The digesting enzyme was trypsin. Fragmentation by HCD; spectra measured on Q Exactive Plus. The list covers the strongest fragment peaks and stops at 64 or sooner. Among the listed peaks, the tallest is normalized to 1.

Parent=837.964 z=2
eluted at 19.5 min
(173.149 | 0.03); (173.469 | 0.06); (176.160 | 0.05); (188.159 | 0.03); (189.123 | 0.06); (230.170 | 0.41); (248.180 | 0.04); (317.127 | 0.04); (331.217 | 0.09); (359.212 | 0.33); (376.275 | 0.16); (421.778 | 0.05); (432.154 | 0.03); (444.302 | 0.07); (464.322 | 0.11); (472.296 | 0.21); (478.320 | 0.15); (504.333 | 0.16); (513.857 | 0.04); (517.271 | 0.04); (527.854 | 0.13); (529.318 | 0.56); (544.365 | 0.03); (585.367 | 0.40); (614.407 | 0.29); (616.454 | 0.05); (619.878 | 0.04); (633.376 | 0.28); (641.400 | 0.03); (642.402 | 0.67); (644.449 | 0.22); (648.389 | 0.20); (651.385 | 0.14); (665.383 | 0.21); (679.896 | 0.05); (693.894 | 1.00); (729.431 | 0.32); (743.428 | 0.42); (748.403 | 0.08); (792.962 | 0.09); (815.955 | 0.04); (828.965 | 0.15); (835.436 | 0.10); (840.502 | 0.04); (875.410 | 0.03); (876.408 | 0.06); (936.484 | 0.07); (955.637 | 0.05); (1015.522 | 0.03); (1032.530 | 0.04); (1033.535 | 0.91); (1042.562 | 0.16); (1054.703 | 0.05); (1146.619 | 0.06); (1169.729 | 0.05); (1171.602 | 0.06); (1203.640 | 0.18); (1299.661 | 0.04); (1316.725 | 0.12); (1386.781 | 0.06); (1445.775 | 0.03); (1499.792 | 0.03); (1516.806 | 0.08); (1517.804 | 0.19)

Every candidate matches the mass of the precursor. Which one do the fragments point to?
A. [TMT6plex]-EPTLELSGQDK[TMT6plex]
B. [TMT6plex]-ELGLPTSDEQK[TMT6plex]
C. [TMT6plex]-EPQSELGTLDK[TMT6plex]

[TMT6plex]-ELGLPTSDEQK[TMT6plex], choice B. b and y ion matches: 4 for A, 19 for B and 4 for C.

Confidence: confident, 99%
Explained peaks: 376.275 = y1 | 504.333 = y2 | 633.376 = y3 | 748.403 = y4 | 835.436 = y5 | 936.484 = y6 | 1033.535 = y7 | 517.271 = y7++ | 1146.619 = y8 | 1203.640 = y9 | 1316.725 = y10 | 359.212 = b1 | 472.296 = b2 | 529.318 = b3 | 642.402 = b4 | 840.502 = b6 | 1042.562 = b8 | 1171.602 = b9 | 1299.661 = b10 | 1015.522 = y7-H2O | 331.217 = a1 | 444.302 = a2 | 614.407 = a4 | 828.965 = p-H2O++ | 230.170 = intact tag